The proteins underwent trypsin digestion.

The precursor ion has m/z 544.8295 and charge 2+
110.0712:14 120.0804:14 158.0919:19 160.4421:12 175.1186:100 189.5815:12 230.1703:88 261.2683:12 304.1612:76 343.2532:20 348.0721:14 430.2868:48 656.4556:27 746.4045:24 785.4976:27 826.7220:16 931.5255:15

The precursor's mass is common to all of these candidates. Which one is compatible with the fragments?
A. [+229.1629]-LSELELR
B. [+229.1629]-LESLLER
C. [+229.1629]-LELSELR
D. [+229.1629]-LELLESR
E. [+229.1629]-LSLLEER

Chosen: E ([+229.1629]-LSLLEER).

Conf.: 98%
Fragment annotation:
175.1186 y(1)
230.1703 whole tag
304.1612 y(2)
430.2868 b(2)
656.4556 b(4)
785.4976 b(5)
746.4045 y(6)
343.2532 b(1)
158.0919 y(1)-NH3